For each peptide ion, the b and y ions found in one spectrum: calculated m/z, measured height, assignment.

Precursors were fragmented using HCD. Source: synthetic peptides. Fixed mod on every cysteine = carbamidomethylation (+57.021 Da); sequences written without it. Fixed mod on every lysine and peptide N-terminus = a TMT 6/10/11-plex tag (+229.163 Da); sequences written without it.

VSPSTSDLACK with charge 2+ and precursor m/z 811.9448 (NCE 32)
329.239 999 b1
376.276 320 y1
416.271 879 b2
513.323 10 b3
536.306 460 y2
600.355 90 b4
604.313 80 y9++
607.344 340 y3
647.829 90 y10++
701.403 90 b5
720.428 729 y4
788.435 70 b6
835.455 130 y5
903.462 629 b7
922.487 190 y6
1016.546 160 b8
1023.534 130 y7
1087.583 200 b9
1110.566 120 y8
1207.619 759 y9
1247.614 80 b10
1294.651 789 y10

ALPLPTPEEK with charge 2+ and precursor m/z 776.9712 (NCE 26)
301.207 160 b1
376.276 80 y1
414.291 999 b2
465.261 40 y6++
505.318 70 y2
511.344 20 b3
570.329 70 y8++
624.428 390 b4
626.871 130 y9++
731.414 150 y4
822.529 100 b6
832.461 10 y5
929.514 410 y6
1042.598 10 y7
1048.624 50 b8
1139.651 849 y8
1177.667 70 b9
1252.735 100 y9

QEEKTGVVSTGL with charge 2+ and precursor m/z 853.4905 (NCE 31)
189.123 20 y2
290.171 40 y3
358.229 30 b1
377.203 40 y4
476.271 20 y5
487.271 110 b2
566.324 160 b6++
615.858 639 b7++
665.393 999 b8++
708.909 579 b9++
759.432 410 b10++
787.943 350 b11++
973.572 40 b4
1090.667 40 y9
1131.641 20 b6
1219.710 50 y10
1230.709 60 b7
1329.778 40 b8

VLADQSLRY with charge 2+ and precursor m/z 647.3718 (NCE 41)
182.081 40 y1
329.239 559 b1
338.182 80 y2
442.323 410 b2
513.360 350 b3
538.298 50 y4
556.835 50 b8++
628.387 999 b4
666.357 749 y5
756.445 310 b5
781.384 60 y6
843.477 280 b6
852.421 110 y7
965.505 220 y8

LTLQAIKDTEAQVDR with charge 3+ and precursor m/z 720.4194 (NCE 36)
175.119 999 y1
290.146 60 y2
343.254 360 b1
389.214 40 y3
444.302 230 b2
517.273 30 y4
557.386 190 b3
588.310 290 y5
613.915 210 b7++
645.846 110 y9++
671.429 609 b8++
685.445 250 b4
702.388 120 y10++
717.353 60 y6
721.953 80 b9++
737.907 150 y11++
756.482 250 b5
786.474 360 b10++
801.936 120 y12++
818.400 549 y7
821.993 210 b11++
858.478 140 y13++
869.566 110 b6
886.022 280 b12++
909.002 430 y14++
933.427 160 y8
993.070 679 b14++
1290.685 90 y9
1474.806 50 y11
1602.865 10 y12
1715.949 10 y13

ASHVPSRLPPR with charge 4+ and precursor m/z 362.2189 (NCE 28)
175.119 30 y1
263.153 180 b3++
272.172 10 y2
274.836 30 y7+++
301.207 40 b1
363.224 30 y6++
369.224 50 y3
388.239 140 b2
411.751 999 y7++
461.285 140 y8++
482.309 30 y4
525.298 270 b3

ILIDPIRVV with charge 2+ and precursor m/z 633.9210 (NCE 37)
217.155 20 y2
343.254 180 b1
373.256 30 y3
456.338 120 b2
486.340 20 y4
525.847 70 b7++
569.422 60 b3
583.393 999 y5
684.449 779 b4
698.420 30 y6
781.502 20 b5
811.504 20 y7
894.586 20 b6
924.588 80 y8

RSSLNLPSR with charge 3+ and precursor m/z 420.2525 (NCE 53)
175.119 999 y1
180.106 50 y3++
193.639 290 b1++
237.155 80 b2++
262.151 240 y2
280.671 170 b3++
337.213 50 b4++
359.204 440 y3
386.271 90 b1
394.235 170 b5++
472.288 80 y4
473.303 50 b2
560.335 110 b3
586.331 70 y5
673.419 40 b4
786.447 30 y7
787.462 80 b5

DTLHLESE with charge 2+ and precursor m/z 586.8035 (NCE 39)
148.060 60 y1
235.092 80 y2
345.197 110 b1
348.698 460 b4++
405.240 60 b5++
446.245 320 b2
469.761 40 b6++
559.329 999 b3
696.388 160 b4

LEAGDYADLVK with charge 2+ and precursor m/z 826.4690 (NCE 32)
343.254 410 b1
376.276 879 y1
472.297 599 b2
475.344 290 y2
543.334 260 b3
588.428 919 y3
600.355 100 b4
703.455 180 y4
715.382 879 b5
774.492 160 y5
878.446 230 b6
937.556 549 y6
949.483 160 b7
1052.583 70 y7
1064.510 999 b8
1109.604 240 y8
1177.594 320 b9
1180.641 290 y9
1276.662 320 b10
1309.684 290 y10

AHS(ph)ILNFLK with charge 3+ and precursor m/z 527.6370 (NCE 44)
219.637 280 b2++
301.207 320 b1
303.136 280 b3++
359.678 40 b4++
376.276 999 y1
438.266 260 b2
473.241 10 b6++
489.360 589 y2
636.428 210 y3
750.471 160 y4
863.555 20 y5